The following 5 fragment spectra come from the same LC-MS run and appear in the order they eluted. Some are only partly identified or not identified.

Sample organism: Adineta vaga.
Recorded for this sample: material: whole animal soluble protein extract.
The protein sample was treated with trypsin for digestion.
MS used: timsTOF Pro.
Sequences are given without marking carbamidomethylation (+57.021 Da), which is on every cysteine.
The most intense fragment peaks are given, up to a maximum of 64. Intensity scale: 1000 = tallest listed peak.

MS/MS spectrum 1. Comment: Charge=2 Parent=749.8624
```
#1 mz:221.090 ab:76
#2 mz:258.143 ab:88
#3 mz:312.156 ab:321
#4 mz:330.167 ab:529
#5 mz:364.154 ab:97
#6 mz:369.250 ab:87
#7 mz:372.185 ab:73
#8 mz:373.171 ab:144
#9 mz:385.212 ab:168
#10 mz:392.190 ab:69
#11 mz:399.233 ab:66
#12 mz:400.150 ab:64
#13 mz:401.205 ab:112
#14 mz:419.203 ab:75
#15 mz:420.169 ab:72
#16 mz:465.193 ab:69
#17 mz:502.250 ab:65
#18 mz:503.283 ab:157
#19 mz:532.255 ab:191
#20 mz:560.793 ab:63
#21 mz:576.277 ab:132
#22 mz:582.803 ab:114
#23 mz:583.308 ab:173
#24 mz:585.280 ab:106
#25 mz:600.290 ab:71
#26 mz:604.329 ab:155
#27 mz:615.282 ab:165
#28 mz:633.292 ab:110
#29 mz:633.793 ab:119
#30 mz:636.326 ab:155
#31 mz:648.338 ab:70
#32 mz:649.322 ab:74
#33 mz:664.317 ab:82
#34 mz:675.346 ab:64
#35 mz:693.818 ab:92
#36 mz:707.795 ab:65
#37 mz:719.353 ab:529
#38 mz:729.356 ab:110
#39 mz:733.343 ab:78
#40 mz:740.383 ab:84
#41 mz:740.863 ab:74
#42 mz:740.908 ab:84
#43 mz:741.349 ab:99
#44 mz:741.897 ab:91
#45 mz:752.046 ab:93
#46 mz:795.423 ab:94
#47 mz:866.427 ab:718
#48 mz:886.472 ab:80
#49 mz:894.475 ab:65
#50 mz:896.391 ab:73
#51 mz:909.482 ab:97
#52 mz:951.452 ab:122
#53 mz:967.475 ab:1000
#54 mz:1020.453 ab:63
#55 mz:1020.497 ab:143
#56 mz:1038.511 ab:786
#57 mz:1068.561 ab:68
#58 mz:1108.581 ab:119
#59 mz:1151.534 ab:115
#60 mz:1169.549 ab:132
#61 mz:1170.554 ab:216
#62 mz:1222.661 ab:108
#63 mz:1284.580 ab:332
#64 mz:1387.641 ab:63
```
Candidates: no confident match
Measured neutral mass: 1497.710 Da

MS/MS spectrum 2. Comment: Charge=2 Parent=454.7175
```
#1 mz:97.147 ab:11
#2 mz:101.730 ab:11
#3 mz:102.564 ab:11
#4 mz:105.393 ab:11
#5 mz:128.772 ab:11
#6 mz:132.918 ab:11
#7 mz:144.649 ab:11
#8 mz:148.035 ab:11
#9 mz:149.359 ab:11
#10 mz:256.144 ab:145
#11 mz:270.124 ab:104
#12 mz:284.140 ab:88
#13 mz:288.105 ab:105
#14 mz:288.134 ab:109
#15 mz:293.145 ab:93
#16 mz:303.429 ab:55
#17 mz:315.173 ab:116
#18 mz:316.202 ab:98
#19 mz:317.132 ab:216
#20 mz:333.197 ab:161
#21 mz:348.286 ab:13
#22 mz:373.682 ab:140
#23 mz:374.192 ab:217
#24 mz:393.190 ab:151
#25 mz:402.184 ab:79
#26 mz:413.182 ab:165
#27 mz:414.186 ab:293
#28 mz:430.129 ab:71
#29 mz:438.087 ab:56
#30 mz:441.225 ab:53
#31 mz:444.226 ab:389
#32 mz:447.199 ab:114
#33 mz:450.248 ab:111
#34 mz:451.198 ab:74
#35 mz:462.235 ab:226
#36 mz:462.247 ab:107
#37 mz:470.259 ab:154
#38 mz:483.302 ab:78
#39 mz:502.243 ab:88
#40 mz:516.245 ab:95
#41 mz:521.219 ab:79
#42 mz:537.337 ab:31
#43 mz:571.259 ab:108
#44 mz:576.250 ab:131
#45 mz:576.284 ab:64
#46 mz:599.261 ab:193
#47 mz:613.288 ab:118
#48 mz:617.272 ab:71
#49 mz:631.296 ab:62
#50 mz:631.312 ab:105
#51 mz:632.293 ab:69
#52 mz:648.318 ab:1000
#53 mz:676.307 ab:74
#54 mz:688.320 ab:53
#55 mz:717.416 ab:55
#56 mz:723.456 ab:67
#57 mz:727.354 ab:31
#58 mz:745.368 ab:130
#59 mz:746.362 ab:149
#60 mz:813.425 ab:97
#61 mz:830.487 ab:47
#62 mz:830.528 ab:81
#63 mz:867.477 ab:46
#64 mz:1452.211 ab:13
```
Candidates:
1) YPWESAR (80%)
2) none of these (20%)
Measured neutral mass: 907.420 Da
Peaks accounted for:
```
#1 mz:97.147 ab:11 "unassigned"
#2 mz:101.730 ab:11 "unassigned"
#3 mz:102.564 ab:11 "unassigned"
#4 mz:105.393 ab:11 "unassigned"
#5 mz:128.772 ab:11 "unassigned"
#6 mz:132.918 ab:11 "unassigned"
#7 mz:144.649 ab:11 "unassigned"
#8 mz:148.035 ab:11 "unassigned"
#9 mz:149.359 ab:11 "unassigned"
#10 mz:256.144 ab:145 "unassigned"
#11 mz:270.124 ab:104 "unassigned"
#12 mz:284.140 ab:88 "unassigned"
#13 mz:288.105 ab:105 "unassigned"
#14 mz:288.134 ab:109 "unassigned"
#15 mz:293.145 ab:93 "unassigned"
#16 mz:303.429 ab:55 "unassigned"
#17 mz:315.173 ab:116 "unassigned"
#18 mz:316.202 ab:98 "unassigned"
#19 mz:317.132 ab:216 "unassigned"
#20 mz:333.197 ab:161 "unassigned"
#21 mz:348.286 ab:13 "unassigned"
#22 mz:373.682 ab:140 "unassigned"
#23 mz:374.192 ab:217 "unassigned"
#24 mz:393.190 ab:151 "unassigned"
#25 mz:402.184 ab:79 "unassigned"
#26 mz:413.182 ab:165 "internal PWE"
#27 mz:414.186 ab:293 "unassigned"
#28 mz:430.129 ab:71 "unassigned"
#29 mz:438.087 ab:56 "unassigned"
#30 mz:441.225 ab:53 "unassigned"
#31 mz:444.226 ab:389 "y4-H2O"
#32 mz:447.199 ab:114 "unassigned"
#33 mz:450.248 ab:111 "unassigned"
#34 mz:451.198 ab:74 "unassigned"
#35 mz:462.235 ab:226 "y4"
#36 mz:462.247 ab:107 "unassigned"
#37 mz:470.259 ab:154 "unassigned"
#38 mz:483.302 ab:78 "unassigned"
#39 mz:502.243 ab:88 "unassigned"
#40 mz:516.245 ab:95 "unassigned"
#41 mz:521.219 ab:79 "unassigned"
#42 mz:537.337 ab:31 "unassigned"
#43 mz:571.259 ab:108 "internal PWESA"
#44 mz:576.250 ab:131 "b4"
#45 mz:576.284 ab:64 "unassigned"
#46 mz:599.261 ab:193 "unassigned"
#47 mz:613.288 ab:118 "unassigned"
#48 mz:617.272 ab:71 "unassigned"
#49 mz:631.296 ab:62 "y5-NH3"
#50 mz:631.312 ab:105 "unassigned"
#51 mz:632.293 ab:69 "unassigned"
#52 mz:648.318 ab:1000 "y5"
#53 mz:676.307 ab:74 "unassigned"
#54 mz:688.320 ab:53 "unassigned"
#55 mz:717.416 ab:55 "unassigned"
#56 mz:723.456 ab:67 "unassigned"
#57 mz:727.354 ab:31 "y6-H2O"
#58 mz:745.368 ab:130 "y6"
#59 mz:746.362 ab:149 "unassigned"
#60 mz:813.425 ab:97 "unassigned"
#61 mz:830.487 ab:47 "unassigned"
#62 mz:830.528 ab:81 "unassigned"
#63 mz:867.477 ab:46 "unassigned"
#64 mz:1452.211 ab:13 "unassigned"
```

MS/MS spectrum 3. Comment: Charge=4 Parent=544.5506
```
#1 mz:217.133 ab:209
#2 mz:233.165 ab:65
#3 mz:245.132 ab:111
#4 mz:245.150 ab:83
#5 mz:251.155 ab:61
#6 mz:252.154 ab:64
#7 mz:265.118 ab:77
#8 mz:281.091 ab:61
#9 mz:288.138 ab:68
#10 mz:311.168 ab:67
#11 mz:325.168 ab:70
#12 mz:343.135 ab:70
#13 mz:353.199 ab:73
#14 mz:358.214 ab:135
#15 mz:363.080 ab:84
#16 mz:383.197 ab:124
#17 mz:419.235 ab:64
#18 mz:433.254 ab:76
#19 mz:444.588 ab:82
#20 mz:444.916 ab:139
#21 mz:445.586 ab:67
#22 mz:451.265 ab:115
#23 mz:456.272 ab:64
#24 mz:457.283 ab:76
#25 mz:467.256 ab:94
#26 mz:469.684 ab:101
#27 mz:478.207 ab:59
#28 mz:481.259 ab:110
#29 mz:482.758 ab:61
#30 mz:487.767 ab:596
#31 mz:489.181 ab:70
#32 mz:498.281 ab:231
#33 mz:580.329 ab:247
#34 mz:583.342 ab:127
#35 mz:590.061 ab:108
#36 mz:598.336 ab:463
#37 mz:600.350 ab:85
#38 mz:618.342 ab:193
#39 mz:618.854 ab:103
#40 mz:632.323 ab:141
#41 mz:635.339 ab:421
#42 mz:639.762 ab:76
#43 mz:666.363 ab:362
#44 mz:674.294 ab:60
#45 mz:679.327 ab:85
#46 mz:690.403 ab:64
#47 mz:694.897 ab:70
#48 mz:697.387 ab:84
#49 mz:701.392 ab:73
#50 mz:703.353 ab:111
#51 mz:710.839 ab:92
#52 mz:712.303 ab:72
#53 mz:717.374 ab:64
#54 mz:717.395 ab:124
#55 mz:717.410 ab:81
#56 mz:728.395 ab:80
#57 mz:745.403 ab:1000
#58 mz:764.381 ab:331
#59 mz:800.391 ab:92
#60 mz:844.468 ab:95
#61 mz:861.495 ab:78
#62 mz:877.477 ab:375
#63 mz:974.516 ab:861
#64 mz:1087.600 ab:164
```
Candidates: no confident match
Measured neutral mass: 2174.173 Da

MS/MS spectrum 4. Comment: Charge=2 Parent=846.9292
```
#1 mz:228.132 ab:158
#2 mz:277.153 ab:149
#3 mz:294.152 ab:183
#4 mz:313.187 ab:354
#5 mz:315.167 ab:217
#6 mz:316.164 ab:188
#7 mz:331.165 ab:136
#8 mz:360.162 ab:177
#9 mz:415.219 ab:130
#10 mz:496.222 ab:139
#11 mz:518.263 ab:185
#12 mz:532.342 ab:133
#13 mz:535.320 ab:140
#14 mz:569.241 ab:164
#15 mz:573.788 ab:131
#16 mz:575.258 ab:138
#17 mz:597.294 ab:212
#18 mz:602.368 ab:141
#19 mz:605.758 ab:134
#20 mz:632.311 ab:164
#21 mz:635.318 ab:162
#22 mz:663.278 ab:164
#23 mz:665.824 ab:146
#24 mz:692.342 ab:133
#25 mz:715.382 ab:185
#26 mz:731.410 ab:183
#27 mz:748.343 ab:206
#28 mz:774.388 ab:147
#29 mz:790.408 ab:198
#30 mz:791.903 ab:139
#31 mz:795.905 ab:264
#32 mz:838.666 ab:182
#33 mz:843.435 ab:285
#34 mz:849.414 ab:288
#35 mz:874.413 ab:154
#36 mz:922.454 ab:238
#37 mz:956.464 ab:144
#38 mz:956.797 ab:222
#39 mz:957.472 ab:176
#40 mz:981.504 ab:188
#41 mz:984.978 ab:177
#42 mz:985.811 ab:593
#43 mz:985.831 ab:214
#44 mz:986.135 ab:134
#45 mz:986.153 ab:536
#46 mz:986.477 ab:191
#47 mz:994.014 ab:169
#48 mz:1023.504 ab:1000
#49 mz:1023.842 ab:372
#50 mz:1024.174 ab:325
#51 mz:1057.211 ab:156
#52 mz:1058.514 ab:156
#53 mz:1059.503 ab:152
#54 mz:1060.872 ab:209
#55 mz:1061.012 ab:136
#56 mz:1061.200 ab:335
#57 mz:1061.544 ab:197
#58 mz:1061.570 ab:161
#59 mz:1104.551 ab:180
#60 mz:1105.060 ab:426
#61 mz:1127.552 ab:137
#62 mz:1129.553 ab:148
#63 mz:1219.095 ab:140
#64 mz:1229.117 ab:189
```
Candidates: unknown
Measured neutral mass: 1691.844 Da

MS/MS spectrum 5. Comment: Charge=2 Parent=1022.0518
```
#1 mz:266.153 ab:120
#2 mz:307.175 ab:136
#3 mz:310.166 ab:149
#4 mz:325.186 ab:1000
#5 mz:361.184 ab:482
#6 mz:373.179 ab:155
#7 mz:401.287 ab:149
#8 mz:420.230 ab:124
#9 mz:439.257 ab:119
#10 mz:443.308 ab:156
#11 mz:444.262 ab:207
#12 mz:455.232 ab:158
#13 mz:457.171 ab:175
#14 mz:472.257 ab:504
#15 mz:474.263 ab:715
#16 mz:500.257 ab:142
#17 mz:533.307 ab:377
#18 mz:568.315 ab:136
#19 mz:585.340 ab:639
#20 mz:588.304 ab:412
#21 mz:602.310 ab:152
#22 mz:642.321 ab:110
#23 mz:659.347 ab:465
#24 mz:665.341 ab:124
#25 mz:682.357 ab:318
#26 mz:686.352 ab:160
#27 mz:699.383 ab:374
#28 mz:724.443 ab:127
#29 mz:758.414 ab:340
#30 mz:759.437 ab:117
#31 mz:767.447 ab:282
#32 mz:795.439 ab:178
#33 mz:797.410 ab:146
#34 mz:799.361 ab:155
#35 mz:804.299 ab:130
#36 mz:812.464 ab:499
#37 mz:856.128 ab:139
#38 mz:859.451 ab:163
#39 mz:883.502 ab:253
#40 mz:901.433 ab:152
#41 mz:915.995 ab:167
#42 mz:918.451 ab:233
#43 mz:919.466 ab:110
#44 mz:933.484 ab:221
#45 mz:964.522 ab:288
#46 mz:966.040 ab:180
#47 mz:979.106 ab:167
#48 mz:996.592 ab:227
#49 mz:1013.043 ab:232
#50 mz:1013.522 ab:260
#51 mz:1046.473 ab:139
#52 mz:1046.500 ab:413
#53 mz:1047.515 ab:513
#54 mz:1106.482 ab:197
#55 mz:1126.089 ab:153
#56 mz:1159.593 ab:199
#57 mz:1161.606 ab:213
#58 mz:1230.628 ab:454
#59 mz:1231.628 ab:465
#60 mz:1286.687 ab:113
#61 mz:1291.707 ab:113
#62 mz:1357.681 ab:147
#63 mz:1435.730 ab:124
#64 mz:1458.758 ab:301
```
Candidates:
1) NPIFINLALQCVANIGER with an M+1 precursor (90%)
Molecular formula: C90H148N26O26S; Intensity explained: 62%; Cleavages seen: 15 of 17; Measured neutral mass: 2042.089 Da (M+1 peak)
Peaks accounted for:
```
#1 mz:266.153 ab:120 "unassigned"
#2 mz:307.175 ab:136 "b3-H2O"
#3 mz:310.166 ab:149 "unassigned"
#4 mz:325.186 ab:1000 "b3"
#5 mz:361.184 ab:482 "y3"
#6 mz:373.179 ab:155 "unassigned"
#7 mz:401.287 ab:149 "unassigned"
#8 mz:420.230 ab:124 "unassigned"
#9 mz:439.257 ab:119 "unassigned"
#10 mz:443.308 ab:156 "unassigned"
#11 mz:444.262 ab:207 "a4"
#12 mz:455.232 ab:158 "b4-NH3"
#13 mz:457.171 ab:175 "unassigned"
#14 mz:472.257 ab:504 "b4"
#15 mz:474.263 ab:715 "y4"
#16 mz:500.257 ab:142 "unassigned"
#17 mz:533.307 ab:377 "unassigned"
#18 mz:568.315 ab:136 "b5-NH3"
#19 mz:585.340 ab:639 "b5"
#20 mz:588.304 ab:412 "y5"
#21 mz:602.310 ab:152 "unassigned"
#22 mz:642.321 ab:110 "y6-NH3"
#23 mz:659.347 ab:465 "y6"
#24 mz:665.341 ab:124 "unassigned"
#25 mz:682.357 ab:318 "b6-NH3"
#26 mz:686.352 ab:160 "unassigned"
#27 mz:699.383 ab:374 "b6"
#28 mz:724.443 ab:127 "unassigned"
#29 mz:758.414 ab:340 "y7"
#30 mz:759.437 ab:117 "unassigned"
#31 mz:767.447 ab:282 "unassigned"
#32 mz:795.439 ab:178 "b7-NH3"
#33 mz:797.410 ab:146 "unassigned"
#34 mz:799.361 ab:155 "unassigned"
#35 mz:804.299 ab:130 "unassigned"
#36 mz:812.464 ab:499 "b7"
#37 mz:856.128 ab:139 "unassigned"
#38 mz:859.451 ab:163 "y15^2"
#39 mz:883.502 ab:253 "b8"
#40 mz:901.433 ab:152 "y8-NH3"
#41 mz:915.995 ab:167 "y16^2"
#42 mz:918.451 ab:233 "y8"
#43 mz:919.466 ab:110 "unassigned"
#44 mz:933.484 ab:221 "unassigned"
#45 mz:964.522 ab:288 "y17^2"
#46 mz:966.040 ab:180 "unassigned"
#47 mz:979.106 ab:167 "unassigned"
#48 mz:996.592 ab:227 "b9"
#49 mz:1013.043 ab:232 "precursor-NH3^2"
#50 mz:1013.522 ab:260 "unassigned"
#51 mz:1046.473 ab:139 "unassigned"
#52 mz:1046.500 ab:413 "y9"
#53 mz:1047.515 ab:513 "unassigned"
#54 mz:1106.482 ab:197 "unassigned"
#55 mz:1126.089 ab:153 "unassigned"
#56 mz:1159.593 ab:199 "y10"
#57 mz:1161.606 ab:213 "unassigned"
#58 mz:1230.628 ab:454 "y11"
#59 mz:1231.628 ab:465 "y11 13C"
#60 mz:1286.687 ab:113 "unassigned"
#61 mz:1291.707 ab:113 "unassigned"
#62 mz:1357.681 ab:147 "unassigned"
#63 mz:1435.730 ab:124 "unassigned"
#64 mz:1458.758 ab:301 "unassigned"
```